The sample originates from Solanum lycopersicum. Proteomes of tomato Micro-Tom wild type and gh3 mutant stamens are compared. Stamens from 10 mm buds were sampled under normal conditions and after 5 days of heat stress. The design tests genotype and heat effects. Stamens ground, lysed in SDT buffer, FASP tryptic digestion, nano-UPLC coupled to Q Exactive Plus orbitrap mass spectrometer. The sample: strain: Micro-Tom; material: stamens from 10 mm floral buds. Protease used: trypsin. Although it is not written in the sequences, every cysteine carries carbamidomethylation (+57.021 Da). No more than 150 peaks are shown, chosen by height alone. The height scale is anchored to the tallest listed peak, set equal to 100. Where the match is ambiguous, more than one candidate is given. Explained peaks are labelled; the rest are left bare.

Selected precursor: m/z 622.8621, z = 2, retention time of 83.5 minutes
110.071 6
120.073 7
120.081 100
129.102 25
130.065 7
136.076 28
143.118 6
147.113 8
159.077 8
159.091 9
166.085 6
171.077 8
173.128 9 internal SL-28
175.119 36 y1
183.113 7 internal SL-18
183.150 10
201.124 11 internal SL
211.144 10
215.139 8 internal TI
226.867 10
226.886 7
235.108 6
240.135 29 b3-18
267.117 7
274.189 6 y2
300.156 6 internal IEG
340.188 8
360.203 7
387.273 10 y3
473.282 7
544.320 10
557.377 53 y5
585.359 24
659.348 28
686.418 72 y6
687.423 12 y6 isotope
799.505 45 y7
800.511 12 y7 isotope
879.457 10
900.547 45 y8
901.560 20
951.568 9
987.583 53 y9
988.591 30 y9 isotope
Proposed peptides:
1) GSLSTIEGILVR (0.99)
Share of listed intensity explained: 53% | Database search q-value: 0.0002